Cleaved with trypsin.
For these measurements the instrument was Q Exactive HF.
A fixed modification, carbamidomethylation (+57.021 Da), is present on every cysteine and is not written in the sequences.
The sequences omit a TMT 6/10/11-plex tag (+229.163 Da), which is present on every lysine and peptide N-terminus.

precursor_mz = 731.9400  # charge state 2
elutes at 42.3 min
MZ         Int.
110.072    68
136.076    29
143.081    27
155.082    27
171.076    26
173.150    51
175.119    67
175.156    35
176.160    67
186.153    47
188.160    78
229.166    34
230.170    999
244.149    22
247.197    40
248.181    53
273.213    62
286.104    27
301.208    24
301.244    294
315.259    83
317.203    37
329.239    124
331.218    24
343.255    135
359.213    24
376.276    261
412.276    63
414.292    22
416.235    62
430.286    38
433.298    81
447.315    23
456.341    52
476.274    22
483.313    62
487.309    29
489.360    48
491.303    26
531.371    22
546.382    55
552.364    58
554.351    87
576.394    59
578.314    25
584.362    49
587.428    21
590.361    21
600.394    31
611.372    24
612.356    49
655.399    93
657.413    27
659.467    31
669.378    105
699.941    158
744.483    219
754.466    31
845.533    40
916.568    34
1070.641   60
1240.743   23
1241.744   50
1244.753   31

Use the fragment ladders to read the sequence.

At charge 2+, a precursor m/z of 731.9400 gives a neutral mass of 1461.865 Da.

Reading from the C-terminal end, the y series starts at water plus a proton (19.018):
y1 376.276: +357.258 = K(+229.16)
y2 489.360: +113.084 = L/I
y3 576.394: +87.034 = S
y5 744.483: +168.089 = possibly A + P (order not shown)
y6 845.533: +101.050 = T
y7 916.568: +71.035 = A
Last y ion to whole peptide (MH+): 546.30 = residues left unassigned

b ions, from the N-terminus, starting at a proton (1.007):
b1 329.239: +328.232 = V with the terminal +229.16
b2 476.274: +147.035 = M(+15.99)

Between the cleavages of b 476.274 and y 916.568, by the precursor mass: 71.04 = A

Together the steps give VM[+15.9949]AAT[gap 168.089]SLK, with each open stretch written as its mass. L is written for L/I.

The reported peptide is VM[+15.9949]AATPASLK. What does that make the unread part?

168.089: PA, 168.090 by calculation
Whole peptide: calculated 1461.863 Da, measured 1461.865.

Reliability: 99%
Annotated peaks: 230.170 = cleaved tag | 301.244 = a1 | 376.276 = y1 | 744.483 = y5 | 699.941 = precursor-CH4SO++ | 329.239 = b1 | 655.399 = b5-CH4SO | 554.351 = b4-CH4SO | 412.276 = b2-CH4SO | 483.313 = b3-CH4SO | 1070.641 = y9-CH4SO | 576.394 = y3 | 489.360 = y2 | 845.533 = y6 | 916.568 = y7 | 476.274 = b2